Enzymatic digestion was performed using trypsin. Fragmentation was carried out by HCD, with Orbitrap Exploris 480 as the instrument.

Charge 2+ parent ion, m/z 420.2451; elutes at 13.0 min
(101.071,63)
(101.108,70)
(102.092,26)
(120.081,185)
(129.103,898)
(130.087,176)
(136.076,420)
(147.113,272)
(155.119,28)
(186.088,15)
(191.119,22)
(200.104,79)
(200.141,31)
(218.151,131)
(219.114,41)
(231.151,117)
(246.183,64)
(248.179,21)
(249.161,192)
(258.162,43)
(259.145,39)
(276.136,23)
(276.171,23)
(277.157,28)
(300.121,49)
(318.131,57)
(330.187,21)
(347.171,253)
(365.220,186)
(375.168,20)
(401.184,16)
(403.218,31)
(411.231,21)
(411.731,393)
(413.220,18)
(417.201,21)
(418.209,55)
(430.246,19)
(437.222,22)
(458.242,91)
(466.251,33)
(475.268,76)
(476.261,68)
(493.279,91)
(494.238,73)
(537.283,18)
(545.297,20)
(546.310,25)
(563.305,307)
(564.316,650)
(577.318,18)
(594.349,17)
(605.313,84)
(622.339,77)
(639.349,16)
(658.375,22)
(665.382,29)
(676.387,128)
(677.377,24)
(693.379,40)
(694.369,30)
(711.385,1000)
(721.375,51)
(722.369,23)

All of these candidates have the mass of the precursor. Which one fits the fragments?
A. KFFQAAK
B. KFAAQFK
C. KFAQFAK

C
For the b and y ions, the match counts are 7 for A, 7 for B and 10 for C.

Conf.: 0.99
Assigned peaks: 101.071 Imm-Q, 101.108 a1, 120.081 Imm-F, 129.103 y1-H2O, 130.087 y1-NH3, 147.113 y1, 191.119 int(FA-CO), 200.104 int(AQ), 200.141 y2-H2O, 218.151 y2, 219.114 int(FA), 248.179 a2, 258.162 b2-H2O, 259.145 b2-NH3, 276.136 int(QF), 276.171 b2, 347.171 int(FAQ), 365.220 y3, 411.731 p-NH3 2+, 418.209 int(AQFA), 458.242 b4-NH3, 475.268 b4, 493.279 y4, 494.238 int(FAQF), 564.316 y5, 605.313 b5-NH3, 622.339 b5, 665.382 a6, 693.379 b6, 711.385 y6